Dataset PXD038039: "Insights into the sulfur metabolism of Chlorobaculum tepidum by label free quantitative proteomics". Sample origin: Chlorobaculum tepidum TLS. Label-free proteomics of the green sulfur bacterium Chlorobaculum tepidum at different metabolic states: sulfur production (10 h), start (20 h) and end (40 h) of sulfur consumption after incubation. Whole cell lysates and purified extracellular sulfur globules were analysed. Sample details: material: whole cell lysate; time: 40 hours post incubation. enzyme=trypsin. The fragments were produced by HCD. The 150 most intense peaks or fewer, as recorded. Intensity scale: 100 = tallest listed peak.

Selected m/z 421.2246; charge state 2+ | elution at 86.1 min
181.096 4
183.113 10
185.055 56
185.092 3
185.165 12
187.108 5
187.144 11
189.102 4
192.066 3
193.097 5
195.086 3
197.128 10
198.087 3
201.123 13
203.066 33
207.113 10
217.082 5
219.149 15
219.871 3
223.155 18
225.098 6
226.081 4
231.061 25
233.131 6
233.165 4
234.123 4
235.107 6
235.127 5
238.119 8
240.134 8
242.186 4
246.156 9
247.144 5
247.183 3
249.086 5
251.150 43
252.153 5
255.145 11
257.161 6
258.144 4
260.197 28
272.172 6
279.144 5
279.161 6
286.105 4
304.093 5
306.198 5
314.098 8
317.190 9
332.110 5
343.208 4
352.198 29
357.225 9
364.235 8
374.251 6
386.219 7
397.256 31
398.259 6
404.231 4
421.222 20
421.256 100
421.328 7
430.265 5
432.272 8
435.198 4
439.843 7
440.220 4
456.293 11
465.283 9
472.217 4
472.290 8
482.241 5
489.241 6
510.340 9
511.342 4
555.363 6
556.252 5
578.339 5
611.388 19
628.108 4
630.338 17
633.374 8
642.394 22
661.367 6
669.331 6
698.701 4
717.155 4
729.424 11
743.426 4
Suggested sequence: DDTIHLK
Confidence in the match: strong
PTMs: none | Monoisotopic mass: 840.4341 Da | Precursor error: +0.6 ppm | Intensity explained: 27% | Backbone bonds with an ion: 4 of 6 | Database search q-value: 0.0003 | Protein: Glutamate synthase [NADPH] large chain (gltB, Q8KFC6) | Neutral mass: 840.435 Da | Specificity: one end was not made by the enzyme | Order taken from the database: L6-K7
Identified fragments:
203.066,a2
231.061,b2
242.186,y2-H2O
260.197,y2
306.198,y5²⁺
314.098,b3-H2O
332.110,b3
352.198,internal TIH
364.235,internal IHL
397.256,y3
398.259,y3 13C
421.222,prec²⁺
465.283,internal TIHL
510.340,y4
511.342,y4 13C
611.388,y5